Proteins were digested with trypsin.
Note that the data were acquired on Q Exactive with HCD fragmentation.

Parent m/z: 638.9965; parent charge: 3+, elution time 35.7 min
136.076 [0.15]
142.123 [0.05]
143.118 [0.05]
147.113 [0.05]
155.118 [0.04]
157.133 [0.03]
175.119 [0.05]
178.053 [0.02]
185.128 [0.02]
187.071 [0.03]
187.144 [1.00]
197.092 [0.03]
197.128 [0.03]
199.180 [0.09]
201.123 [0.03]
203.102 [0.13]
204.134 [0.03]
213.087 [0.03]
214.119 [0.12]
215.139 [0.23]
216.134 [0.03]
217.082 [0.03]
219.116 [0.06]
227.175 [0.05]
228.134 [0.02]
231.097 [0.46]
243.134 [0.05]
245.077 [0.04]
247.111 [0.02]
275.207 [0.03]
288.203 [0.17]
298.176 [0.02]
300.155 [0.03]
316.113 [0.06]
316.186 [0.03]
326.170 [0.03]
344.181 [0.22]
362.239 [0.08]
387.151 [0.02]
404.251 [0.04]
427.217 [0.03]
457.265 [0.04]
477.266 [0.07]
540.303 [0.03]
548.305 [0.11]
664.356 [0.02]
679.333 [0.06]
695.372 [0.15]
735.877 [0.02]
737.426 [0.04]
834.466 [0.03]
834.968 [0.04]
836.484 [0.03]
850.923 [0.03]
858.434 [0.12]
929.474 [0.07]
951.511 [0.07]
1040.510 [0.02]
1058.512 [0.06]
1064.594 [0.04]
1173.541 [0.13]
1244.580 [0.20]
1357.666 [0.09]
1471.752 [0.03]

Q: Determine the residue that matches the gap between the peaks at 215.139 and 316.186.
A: The step is 101.047; threonine (T) has residue mass 101.048 and matches it.

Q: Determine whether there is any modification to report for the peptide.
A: No.

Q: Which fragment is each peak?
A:
* 147.113 = y1
* 275.207 = y2
* 362.239 = y3
* 477.266 = y4
* 548.305 = y5
* 695.372 = y6
* 858.434 = y7
* 929.474 = y8
* 1058.512 = y9
* 1173.541 = y10
* 1244.580 = y11
* 1357.666 = y12
* 679.333 = y12^2
* 735.877 = y13^2
* 850.923 = y15^2
* 215.139 = b2
* 316.186 = b3
* 1040.510 = y9-H2O
* 197.128 = b2-H2O
* 298.176 = b3-H2O
* 427.217 = b4-H2O
* 540.303 = b5-H2O
* 187.144 = a2
* 157.133 = internal-IA-CO
* 185.128 = internal-IA
* 187.071 = internal-AD
* 199.180 = internal-II-CO
* 203.102 = internal-TE-CO
* 213.087 = internal-TE-H2O
* 216.134 = internal-SK
* 217.082 = internal-DE-CO
* 227.175 = internal-II
* 231.097 = internal-TE
* 243.134 = internal-EI
* 245.077 = internal-DE
* 300.155 = internal-IAD
* 316.113 = internal-ADE
* 326.170 = internal-ITE-H2O
* 344.181 = internal-ITE
* 387.151 = internal-ADEA
* 457.265 = internal-ITEI
* 136.076 = Y immonium

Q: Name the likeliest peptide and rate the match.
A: TITEIIADEAYFADSKK, 0.99

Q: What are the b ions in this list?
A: b2 and b3.